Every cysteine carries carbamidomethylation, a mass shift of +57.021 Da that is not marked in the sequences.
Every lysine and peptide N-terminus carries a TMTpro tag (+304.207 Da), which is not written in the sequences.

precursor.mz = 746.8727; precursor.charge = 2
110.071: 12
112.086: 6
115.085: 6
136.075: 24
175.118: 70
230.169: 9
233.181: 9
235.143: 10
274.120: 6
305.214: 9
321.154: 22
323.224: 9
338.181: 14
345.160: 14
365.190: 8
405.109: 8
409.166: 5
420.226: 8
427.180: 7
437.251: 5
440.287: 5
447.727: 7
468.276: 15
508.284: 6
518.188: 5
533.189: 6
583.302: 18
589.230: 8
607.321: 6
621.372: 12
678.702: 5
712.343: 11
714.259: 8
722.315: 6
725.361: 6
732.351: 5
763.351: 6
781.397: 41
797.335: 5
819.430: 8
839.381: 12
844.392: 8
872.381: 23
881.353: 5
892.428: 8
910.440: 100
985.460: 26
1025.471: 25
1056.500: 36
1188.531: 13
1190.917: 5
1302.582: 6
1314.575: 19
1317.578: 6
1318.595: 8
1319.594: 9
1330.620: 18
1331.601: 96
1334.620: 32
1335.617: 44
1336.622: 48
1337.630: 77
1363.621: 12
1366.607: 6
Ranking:
* YDECLAVYR (confidence 0.99)
Mods: only the fixed ones
Chemical formula: C60[13C]7H102N14[15N]2O20S
Mass error: -3.0 ppm
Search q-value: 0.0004
Order not shown by the fragments: none
Assignments:
110.071: 12 = ?
112.086: 6 = R-NH3 immonium
115.085: 6 = ?
136.075: 24 = Y immonium
175.118: 70 = y(1)+
230.169: 9 = ?
233.181: 9 = ?
235.143: 10 = ?
274.120: 6 = internal CL
305.214: 9 = intact tag
321.154: 22 = y(2)-NH3+
323.224: 9 = ?
338.181: 14 = y(2)+
345.160: 14 = internal CLA
365.190: 8 = ?
405.109: 8 = internal DEC
409.166: 5 = ?
420.226: 8 = y(3)-NH3+
427.180: 7 = ?
437.251: 5 = y(3)+
440.287: 5 = a(1)+
447.727: 7 = ?
468.276: 15 = b(1)+
508.284: 6 = y(4)+
518.188: 5 = internal DECL
533.189: 6 = ?
583.302: 18 = b(2)+
589.230: 8 = ?
607.321: 6 = ?
621.372: 12 = y(5)+
678.702: 5 = ?
712.343: 11 = b(3)+
714.259: 8 = ?
722.315: 6 = ?
725.361: 6 = ?
732.351: 5 = ?
763.351: 6 = ?
781.397: 41 = y(6)+
797.335: 5 = ?
819.430: 8 = ?
839.381: 12 = ?
844.392: 8 = ?
872.381: 23 = b(4)+
881.353: 5 = ?
892.428: 8 = y(7)-H2O+
910.440: 100 = y(7)+
985.460: 26 = b(5)+
1025.471: 25 = y(8)+
1056.500: 36 = b(6)+
1188.531: 13 = ?
1190.917: 5 = ?
1302.582: 6 = ?
1314.575: 19 = ?
1317.578: 6 = ?
1318.595: 8 = ?
1319.594: 9 = ?
1330.620: 18 = ?
1331.601: 96 = ?
1334.620: 32 = ?
1335.617: 44 = ?
1336.622: 48 = ?
1337.630: 77 = ?
1363.621: 12 = ?
1366.607: 6 = ?

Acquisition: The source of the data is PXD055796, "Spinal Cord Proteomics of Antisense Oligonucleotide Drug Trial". The sample under study is from Homo sapiens. Experimental condition: run type: fraction series; material: spinal cord tissue; extract: high-pH reversed-phase peptide fraction; fraction: 57. Proteins were proteolysed with trypsin. Acquisition: HCD on Orbitrap Astral.